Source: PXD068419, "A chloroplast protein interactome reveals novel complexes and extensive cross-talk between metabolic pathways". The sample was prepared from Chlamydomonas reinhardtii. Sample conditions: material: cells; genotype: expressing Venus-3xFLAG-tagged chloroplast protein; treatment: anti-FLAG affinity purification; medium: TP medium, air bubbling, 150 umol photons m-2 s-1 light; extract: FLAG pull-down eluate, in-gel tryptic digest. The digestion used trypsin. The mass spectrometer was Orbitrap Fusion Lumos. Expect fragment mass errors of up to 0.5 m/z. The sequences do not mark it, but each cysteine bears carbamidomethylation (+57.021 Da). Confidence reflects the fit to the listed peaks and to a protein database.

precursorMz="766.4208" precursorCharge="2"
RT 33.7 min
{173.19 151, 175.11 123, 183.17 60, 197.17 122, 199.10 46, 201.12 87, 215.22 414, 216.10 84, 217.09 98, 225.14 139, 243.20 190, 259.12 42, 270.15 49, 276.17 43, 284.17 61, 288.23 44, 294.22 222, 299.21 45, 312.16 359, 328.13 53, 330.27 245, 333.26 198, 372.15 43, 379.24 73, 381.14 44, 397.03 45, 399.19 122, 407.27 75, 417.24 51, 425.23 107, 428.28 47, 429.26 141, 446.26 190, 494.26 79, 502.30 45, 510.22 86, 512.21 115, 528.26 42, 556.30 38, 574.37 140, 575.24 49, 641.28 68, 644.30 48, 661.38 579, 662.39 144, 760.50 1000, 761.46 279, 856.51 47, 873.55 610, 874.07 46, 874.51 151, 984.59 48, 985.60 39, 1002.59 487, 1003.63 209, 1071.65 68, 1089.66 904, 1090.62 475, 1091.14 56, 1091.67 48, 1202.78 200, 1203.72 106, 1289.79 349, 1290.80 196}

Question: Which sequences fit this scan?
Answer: ELSLSEIVSQIGTR 0.99

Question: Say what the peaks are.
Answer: {"175.11": "y1", "276.17": "y2", "333.26": "y3", "446.26": "y4", "574.37": "y5", "661.38": "y6", "760.50": "y7", "873.55": "y8", "1002.59": "y9", "1089.66": "y10", "1202.78": "y11", "1289.79": "y12", "243.20": "b2", "330.27": "b3", "259.12": "y2-NH3", "429.26": "y4-NH3", "556.30": "y5-H2O", "856.51": "y8-NH3", "984.59": "y9-H2O", "1071.65": "y10-H2O", "225.14": "b2-H2O", "312.16": "b3-H2O", "425.23": "b4-H2O", "512.21": "b5-H2O", "641.28": "b6-H2O", "215.22": "a2", "575.24": "y5 13C", "662.39": "y6 13C", "761.46": "y7 13C", "1003.63": "y9 13C", "1090.62": "y10 13C", "1203.72": "y11 13C", "1290.80": "y12 13C"}

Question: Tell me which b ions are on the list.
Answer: b2 and b3.